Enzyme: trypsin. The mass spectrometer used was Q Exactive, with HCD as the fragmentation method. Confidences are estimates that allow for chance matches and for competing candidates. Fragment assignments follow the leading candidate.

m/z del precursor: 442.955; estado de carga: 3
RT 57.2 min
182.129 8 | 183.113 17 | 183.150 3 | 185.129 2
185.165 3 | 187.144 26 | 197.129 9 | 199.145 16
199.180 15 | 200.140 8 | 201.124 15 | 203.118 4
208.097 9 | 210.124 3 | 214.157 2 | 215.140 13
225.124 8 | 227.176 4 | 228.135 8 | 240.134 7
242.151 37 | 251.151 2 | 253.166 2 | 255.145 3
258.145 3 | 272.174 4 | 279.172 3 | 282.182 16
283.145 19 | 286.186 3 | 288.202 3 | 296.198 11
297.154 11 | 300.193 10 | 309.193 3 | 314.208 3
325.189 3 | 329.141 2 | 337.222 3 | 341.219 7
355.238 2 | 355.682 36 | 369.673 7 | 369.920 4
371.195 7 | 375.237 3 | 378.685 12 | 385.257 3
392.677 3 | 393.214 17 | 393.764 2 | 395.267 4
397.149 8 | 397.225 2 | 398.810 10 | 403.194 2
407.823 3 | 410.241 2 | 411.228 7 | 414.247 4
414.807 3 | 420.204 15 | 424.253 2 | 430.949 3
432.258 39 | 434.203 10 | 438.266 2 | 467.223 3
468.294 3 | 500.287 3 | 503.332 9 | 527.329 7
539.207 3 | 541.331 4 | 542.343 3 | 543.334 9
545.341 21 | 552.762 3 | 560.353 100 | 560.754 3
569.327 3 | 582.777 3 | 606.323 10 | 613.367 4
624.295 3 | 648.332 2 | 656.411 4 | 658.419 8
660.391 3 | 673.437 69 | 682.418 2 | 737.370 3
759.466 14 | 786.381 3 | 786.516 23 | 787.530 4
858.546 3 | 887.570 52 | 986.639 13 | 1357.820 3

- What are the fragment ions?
  503.332 [y4], 560.353 [y5 +G], 673.437 [y6 +L], 337.222 [y6^2], 786.516 [y7 +L], 393.764 [y7^2], 887.570 [y8 +T], 986.639 [y9 +V], 242.151 [b2 +LQ], 341.219 [b3 +V], 541.331 [b5 +VT], 286.186 [y2-NH3], 200.140 [y3-NH3^2], 542.343 [y5-H2O], 656.411 [y6-NH3], 225.124 [b2-NH3], 214.157 [a2], 240.134 [LGS-H2O internal], 258.145 [LGS internal], 282.182 [VVT-H2O internal], 296.198 [VTL-H2O internal], 300.193 [VVT internal], 314.208 [VTL internal], 414.247 [GSLR internal]

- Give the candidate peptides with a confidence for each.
  LQVVTLLGSLRK
Certainty: almost certain, 99%
Other possibilities: none close